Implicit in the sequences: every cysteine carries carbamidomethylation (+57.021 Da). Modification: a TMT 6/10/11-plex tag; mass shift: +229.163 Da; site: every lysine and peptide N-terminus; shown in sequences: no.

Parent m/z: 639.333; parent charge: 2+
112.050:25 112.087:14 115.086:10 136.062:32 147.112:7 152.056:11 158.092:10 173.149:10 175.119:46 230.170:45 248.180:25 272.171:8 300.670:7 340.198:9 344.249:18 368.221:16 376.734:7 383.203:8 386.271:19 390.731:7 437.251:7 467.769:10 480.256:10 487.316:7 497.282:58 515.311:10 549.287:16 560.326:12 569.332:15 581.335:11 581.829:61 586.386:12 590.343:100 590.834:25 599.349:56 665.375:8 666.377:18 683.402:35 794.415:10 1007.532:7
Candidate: REVS[Phospho]PPGAR (prob. 0.99)
PTMs: phosphorylation on S4 | Elemental formula: C48[13C]4H90N16[15N]O18P | Matched intensity: 50% | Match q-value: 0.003 | Protein: Biorientation of chromosomes in cell division protein 1-like 1 (BOD1L1, Q8NFC6) | Stretches of unproven order: V3-S4, P5-A8
Peak labels: y1 175.119; y5 497.282; b1 386.271; b2 515.311; y1-NH3 158.092; y4-NH3 383.203; y5-NH3 480.256; y7-H3PO4 665.375; y8-H3PO4 794.415; b4-H3PO4 683.402; b5-H3PO4^2+ 390.731; b7-H3PO4^2+ 467.769; a2 487.316; a3 586.386; parent-H3PO4^2+ 590.343; imm. R-NH3 112.087; intact tag 230.170

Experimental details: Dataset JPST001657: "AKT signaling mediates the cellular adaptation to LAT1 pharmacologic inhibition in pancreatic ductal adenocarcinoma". Origin (species): Homo sapiens. enzyme=trypsin. Acquisition was done on Q Exactive.